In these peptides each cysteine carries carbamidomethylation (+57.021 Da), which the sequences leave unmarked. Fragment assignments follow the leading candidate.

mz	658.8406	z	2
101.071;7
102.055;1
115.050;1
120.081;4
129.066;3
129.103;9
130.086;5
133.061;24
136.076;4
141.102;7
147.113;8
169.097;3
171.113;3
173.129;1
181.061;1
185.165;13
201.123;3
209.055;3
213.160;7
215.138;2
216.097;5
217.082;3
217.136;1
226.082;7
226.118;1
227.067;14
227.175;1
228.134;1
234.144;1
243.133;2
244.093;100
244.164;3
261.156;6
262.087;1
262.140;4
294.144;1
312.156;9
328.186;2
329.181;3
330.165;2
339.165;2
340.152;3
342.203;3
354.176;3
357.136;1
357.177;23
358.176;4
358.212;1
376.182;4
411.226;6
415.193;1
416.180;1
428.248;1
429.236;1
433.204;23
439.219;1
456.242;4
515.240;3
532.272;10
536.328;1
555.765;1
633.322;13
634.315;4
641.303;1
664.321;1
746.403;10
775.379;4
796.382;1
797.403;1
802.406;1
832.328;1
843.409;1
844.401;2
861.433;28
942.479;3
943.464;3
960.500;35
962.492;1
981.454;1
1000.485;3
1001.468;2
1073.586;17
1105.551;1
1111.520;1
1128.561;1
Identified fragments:
m/z 147.113: y1 +K
m/z 262.140: y2 +N[Deamidated]
m/z 376.182: y3 +N
m/z 433.204: y4 +G
m/z 532.272: y5 +V
m/z 633.322: y6 +T
m/z 746.403: y7 +L
m/z 861.433: y8 +D
m/z 960.500: y9 +V
m/z 1073.586: y10 +I
m/z 244.093: b2 +DQ
m/z 357.177: b3 +I
m/z 456.242: b4 +V
m/z 129.103: y1-18
m/z 130.086: y1-17
m/z 415.193: y4-18
m/z 416.180: y4-17
m/z 515.240: y5-17
m/z 844.401: y8-17
m/z 943.464: y9-17
m/z 226.082: b2-18
m/z 227.067: b2-17
m/z 339.165: b3-18
m/z 340.152: b3-17
m/z 439.219: b4-17
m/z 216.097: a2
m/z 329.181: a3
m/z 428.248: a4
m/z 173.129: TV-28 internal
m/z 185.165: IV-28 internal
m/z 201.123: TV internal
m/z 213.160: IV internal
m/z 215.138: LT internal
m/z 312.156: DLT-18 internal
m/z 328.186: IVD internal
m/z 330.165: DLT internal
m/z 429.236: VDLT internal
m/z 101.071: imm(Q)
Best match: DQIVDLTVGNN[Deamidated]K
Conf.: 0.55
Other candidates: DQIVDLTVGN[Deamidated]NK 0.40
Observed mass: 1315.667 Da

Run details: organism=Homo sapiens. The sample: material: colorectal tissue, microdissected cells (FFPE); clinical group: adenoma. The enzyme used for digestion was trypsin. Acquired with HCD fragmentation.